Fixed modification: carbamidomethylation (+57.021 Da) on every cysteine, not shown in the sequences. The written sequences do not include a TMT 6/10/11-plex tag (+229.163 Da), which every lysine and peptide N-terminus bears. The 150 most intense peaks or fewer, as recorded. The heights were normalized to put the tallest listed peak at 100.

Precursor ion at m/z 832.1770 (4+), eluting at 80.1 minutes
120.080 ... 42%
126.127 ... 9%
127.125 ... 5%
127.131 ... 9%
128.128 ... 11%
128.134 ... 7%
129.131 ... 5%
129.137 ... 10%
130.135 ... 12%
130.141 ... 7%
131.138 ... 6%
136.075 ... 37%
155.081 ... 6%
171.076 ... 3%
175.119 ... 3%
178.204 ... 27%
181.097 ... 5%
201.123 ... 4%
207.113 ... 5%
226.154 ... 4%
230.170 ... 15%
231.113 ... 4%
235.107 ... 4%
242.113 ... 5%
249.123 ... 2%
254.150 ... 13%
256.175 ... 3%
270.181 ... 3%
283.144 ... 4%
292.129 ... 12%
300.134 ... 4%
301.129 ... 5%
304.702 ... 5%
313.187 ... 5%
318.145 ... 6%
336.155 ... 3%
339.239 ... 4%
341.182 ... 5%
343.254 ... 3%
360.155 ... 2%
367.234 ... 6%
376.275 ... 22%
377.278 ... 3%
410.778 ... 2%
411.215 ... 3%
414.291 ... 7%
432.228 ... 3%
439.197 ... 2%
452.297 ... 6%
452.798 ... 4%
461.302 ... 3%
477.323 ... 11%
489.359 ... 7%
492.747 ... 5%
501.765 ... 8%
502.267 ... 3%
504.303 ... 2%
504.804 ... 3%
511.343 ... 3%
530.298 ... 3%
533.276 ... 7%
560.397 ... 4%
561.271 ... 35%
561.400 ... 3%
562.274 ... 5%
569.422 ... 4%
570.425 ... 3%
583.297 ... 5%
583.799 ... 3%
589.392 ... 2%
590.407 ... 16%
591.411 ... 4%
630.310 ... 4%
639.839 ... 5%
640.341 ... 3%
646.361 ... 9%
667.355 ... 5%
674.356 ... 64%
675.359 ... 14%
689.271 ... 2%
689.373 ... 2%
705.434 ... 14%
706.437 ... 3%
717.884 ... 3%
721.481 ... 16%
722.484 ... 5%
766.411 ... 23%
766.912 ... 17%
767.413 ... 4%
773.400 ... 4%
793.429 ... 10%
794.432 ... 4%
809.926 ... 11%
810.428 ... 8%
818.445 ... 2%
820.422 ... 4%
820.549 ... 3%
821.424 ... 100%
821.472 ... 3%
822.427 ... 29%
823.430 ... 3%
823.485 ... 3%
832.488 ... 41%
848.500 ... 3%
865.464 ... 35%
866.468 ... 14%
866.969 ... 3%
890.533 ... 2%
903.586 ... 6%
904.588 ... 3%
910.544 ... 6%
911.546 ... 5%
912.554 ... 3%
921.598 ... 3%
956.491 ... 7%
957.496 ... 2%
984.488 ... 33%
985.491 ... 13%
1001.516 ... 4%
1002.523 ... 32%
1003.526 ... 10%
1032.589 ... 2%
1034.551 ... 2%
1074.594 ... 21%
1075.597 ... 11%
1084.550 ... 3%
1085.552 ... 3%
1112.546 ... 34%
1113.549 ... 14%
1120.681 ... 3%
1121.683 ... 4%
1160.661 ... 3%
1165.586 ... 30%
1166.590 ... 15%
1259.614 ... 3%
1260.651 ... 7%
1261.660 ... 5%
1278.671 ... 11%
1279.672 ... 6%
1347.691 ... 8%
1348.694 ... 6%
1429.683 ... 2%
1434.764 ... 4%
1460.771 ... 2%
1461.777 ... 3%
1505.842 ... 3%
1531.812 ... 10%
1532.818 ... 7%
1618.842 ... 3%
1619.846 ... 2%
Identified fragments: 376.28 (y1), 477.32 (y2), 590.41 (y3), 705.43 (y4), 865.46 (y5), 1002.52 (y6), 501.77 (y6++), 1165.59 (y7), 583.30 (y7++), 1278.67 (y8), 639.84 (y8++), 689.37 (y9++), 1434.76 (y10), 717.88 (y10++), 1531.81 (y11), 766.41 (y11++), 1618.84 (y12), 809.93 (y12++), 432.23 (b2), 561.27 (b3), 674.36 (b4), 821.42 (b5), 984.49 (b6), 1112.55 (b7), 1259.61 (b8), 1260.65 (y8-H2O), 1429.68 (b10-H2O), 533.28 (a3), 646.36 (a4), 793.43 (a5), 956.49 (a6), 1084.55 (a7), 155.08 (int(PG)), 201.12 (int(LS)), 207.11 (int(SF-CO)), 231.11 (int(FT-H2O)), 235.11 (int(SF)), 242.11 (int(SPG)), 249.12 (int(FT)), 254.15 (int(PGV)), 270.18 (int(GVI)), 292.13 (int(YQ)), 301.13 (int(YH)), 318.15 (int(FTS-H2O)), 336.16 (int(FTS)), 341.18 (int(SPGV)), 367.23 (int(PGVI)), 439.20 (int(FYQ)), 530.30 (int(PGVIY)), 667.36 (int(PGVIYH)), 120.08 (F immonium), 136.08 (Y immonium), 230.17 (intact tag), 126.13 (reporter ion), 127.13 (reporter ion), 127.13 (reporter ion), 128.13 (reporter ion), 128.13 (reporter ion), 129.13 (reporter ion), 129.14 (reporter ion), 130.14 (reporter ion), 130.14 (reporter ion), 131.14 (reporter ion), 377.28 (y1 M+1), 502.27 (y6++ M+1), 562.27 (b3 M+1), 583.80 (y7++ M+1), 591.41 (y3 M+1), 640.34 (y8++ M+1), 675.36 (b4 M+1), 706.44 (y4 M+1), 766.91 (y11++ M+1), 767.41 (y11++ M+2), 794.43 (a5 M+1), 810.43 (y12++ M+1), 822.43 (b5 M+1), 823.43 (b5 M+2), 866.47 (y5 M+1), 957.50 (a6 M+1), 985.49 (b6 M+1), 1003.53 (y6 M+1), 1085.55 (a7 M+1), 1113.55 (b7 M+1), 1166.59 (y7 M+1), 1261.66 (y8-H2O M+1), 1279.67 (y8 M+1), 1532.82 (y11 M+1), 1619.85 (y12 M+1)
Likeliest peptide: DSEIFYQFTSFLSPGVIYHCDLTK
Chance of being right: 0.99
Modifications: only the fixed ones
Calculated monoisotopic mass: 3324.6782 Da
Precursor mass error: +0.2 ppm
Bonds covered: 19 of 23
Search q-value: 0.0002
Source protein: Prolyl endopeptidase (Prep, Q9QUR6)
Residues: 391-414
Protein's organism: Mus musculus
Neutral mass: 3324.679 Da
Order taken from the database: D1-S2, T9-L12
Probable second peptide in the scan: LAPPLVTLLSGEPEVQYVALR, 3+, precursor 832.16. Ions: 175.12 (y1), 414.29 (b2), 511.34 (b3), 721.48 (b5), 820.55 (b6), 848.50 (y7), 921.60 (b7), 1074.59 (y9), 1347.69 (y12), 1460.77 (y13)

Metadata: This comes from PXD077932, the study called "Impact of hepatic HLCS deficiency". organism=Mus musculus. Sample details: run type: fraction series; material: liver; genotype: Hlcs floxed; time: 24 h fasted; tmt mix: eGFP-injected control and iCre-injected Hlcs liver knockout; fraction: 12. Proteolytic enzyme: trypsin. These are HCD spectra acquired on Orbitrap Fusion Lumos.